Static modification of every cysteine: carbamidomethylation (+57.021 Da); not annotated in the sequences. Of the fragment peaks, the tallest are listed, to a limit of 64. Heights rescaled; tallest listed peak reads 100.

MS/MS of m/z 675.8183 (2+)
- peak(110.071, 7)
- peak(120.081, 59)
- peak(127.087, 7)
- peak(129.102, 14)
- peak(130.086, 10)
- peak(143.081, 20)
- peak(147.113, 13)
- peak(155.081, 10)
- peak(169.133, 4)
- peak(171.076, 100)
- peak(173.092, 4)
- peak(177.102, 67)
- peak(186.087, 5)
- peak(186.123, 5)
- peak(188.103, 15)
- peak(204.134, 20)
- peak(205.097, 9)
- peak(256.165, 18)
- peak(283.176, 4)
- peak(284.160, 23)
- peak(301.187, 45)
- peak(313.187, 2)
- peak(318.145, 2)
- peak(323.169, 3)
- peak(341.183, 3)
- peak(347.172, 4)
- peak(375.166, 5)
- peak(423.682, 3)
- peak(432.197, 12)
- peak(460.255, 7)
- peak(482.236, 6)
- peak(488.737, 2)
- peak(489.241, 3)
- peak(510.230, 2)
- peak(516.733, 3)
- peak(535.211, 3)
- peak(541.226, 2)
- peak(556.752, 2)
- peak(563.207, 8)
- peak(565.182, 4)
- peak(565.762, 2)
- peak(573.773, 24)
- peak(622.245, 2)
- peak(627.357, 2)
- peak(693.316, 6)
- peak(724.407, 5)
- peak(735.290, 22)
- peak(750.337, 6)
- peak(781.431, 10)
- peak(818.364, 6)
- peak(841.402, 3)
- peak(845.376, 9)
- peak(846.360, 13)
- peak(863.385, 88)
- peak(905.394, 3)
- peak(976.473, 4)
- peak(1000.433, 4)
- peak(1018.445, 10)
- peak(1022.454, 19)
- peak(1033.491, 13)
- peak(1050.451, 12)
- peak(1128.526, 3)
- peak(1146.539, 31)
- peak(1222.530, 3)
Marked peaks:
m/z 347.172: a3
m/z 375.166: b3
m/z 423.682: y7-17^2
m/z 432.197: y7^2
m/z 488.737: y8^2
m/z 489.241: y8^2 M+1
m/z 750.337: b6
m/z 845.376: y7-18
m/z 846.360: y7-17
m/z 863.385: y7
m/z 976.473: y8
m/z 1222.530: y10
Candidates, best first:
- KMDIMMAEPER | moderate, 80%
Neutral mass: 1349.622 Da

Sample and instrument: Digestion enzyme: trypsin. The instrument in this experiment was Q Exactive.